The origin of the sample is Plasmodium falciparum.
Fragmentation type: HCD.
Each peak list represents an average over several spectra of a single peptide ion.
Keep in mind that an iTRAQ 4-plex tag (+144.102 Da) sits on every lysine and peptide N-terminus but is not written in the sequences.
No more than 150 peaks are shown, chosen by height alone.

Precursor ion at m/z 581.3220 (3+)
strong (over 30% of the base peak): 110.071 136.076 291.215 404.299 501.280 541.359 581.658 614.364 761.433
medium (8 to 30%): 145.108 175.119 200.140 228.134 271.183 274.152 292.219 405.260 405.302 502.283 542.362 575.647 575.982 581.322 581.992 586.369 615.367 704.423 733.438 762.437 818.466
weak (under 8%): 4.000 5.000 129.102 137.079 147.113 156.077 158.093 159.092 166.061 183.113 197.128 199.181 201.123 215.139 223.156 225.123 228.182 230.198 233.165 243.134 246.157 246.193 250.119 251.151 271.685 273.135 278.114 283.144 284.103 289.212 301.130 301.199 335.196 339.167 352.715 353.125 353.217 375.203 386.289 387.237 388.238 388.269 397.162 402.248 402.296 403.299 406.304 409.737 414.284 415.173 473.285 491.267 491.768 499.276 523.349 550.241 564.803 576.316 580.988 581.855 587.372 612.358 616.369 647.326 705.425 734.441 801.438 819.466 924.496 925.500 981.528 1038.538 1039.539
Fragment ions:
y1 +K 291.215
y2 +L 404.299
y3 +H 541.359
y3++ 271.183
y4 +Y 704.423
y4++ 352.715
y5 +N 818.466
y5++ 409.737
y6 +Y 981.528
y6++ 491.267
y7++ +F 564.803
b1 +E 274.152
b2 +L 387.237
b3 +N 501.280
b4 +L 614.364
b5 +F 761.433
b6 +Y 924.496
b7 +N 1038.538
y2-H2O 386.289
y3-H2O 523.349
y5-NH3 801.438
a1 246.157
a3 473.285
a4 586.369
a5 733.438
p-NH3+++ 575.647
p+++ 581.322
internal LN-CO 200.140
internal HL-CO 223.156
internal LN 228.134
internal YN-CO 250.119
internal HL 251.151
internal YH-CO 273.135
internal YN 278.114
internal YH 301.130
internal NLF 375.203
internal NYH 415.173
imm H 110.071
imm Y 136.076
cleaved tag 145.108
imm Y isotope 137.079
y3++ isotope 271.685
y1 isotope 292.219
y4++ isotope 353.217
b2 isotope 388.238
y2 isotope 405.302
y2 2nd isotope 406.304
y6++ isotope 491.768
b3 isotope 502.283
y3 isotope 542.362
p-NH3+++ isotope 575.982
p-NH3+++ 2nd isotope 576.316
p+++ isotope 581.658
p+++ 2nd isotope 581.992
a4 isotope 587.372
b4 isotope 615.367
b4 2nd isotope 616.369
y4 isotope 705.425
a5 isotope 734.441
b5 isotope 762.437
y5 isotope 819.466
b6 isotope 925.500
b7 isotope 1039.539
Top hit: ELNLFYNYHLK
Match probability: 99%
Mods: only the fixed ones
Elemental formula: C78[13C]6H124N18[15N]2O20
Calculated mass: 1740.9443 Da
Intensity explained: 87%
Taxon: Plasmodium falciparum